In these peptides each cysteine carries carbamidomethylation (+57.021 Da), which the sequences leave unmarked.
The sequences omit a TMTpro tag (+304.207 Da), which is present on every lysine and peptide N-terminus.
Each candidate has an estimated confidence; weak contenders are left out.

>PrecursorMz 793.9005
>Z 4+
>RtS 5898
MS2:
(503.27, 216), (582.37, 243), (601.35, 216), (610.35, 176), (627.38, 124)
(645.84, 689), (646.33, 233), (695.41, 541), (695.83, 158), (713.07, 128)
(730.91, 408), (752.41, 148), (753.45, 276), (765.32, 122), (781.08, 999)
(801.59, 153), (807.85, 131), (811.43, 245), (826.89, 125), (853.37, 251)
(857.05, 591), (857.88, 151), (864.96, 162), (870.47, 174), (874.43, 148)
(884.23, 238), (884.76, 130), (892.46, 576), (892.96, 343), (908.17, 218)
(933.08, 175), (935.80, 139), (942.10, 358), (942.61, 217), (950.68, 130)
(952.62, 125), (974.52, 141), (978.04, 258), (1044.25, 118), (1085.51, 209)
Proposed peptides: {"QTMSHDSQAVASALQSCFSHLMK": "fairly confident, 90%"}
Modifications: only the fixed ones; Mass error: -1.0 ppm; Backbone bonds with an ion: 8 of 22
Marked peaks: {"y2": 582.37, "b8++": 610.35, "b9++": 645.84, "y3": 695.41, "b11++": 730.91, "b4": 752.41, "y12++": 857.05, "y13++": 892.46, "y14++": 942.10, "y17++": 1085.51}

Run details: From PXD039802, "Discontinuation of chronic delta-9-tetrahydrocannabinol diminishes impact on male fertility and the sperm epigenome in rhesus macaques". This sample is of Macaca mulatta origin. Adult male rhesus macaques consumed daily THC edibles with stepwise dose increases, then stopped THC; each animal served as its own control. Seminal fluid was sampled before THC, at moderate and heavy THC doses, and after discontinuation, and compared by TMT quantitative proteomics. Conditions of this sample: run type: fraction series; material: seminal fluid; mixed conditions: pre-THC, moderate THC, heavy THC and post-discontinuation samples plus pooled reference. Digestion: trypsin. Data were collected on Orbitrap Fusion. Low-resolution MS/MS; allow 0.5 m/z on fragment masses.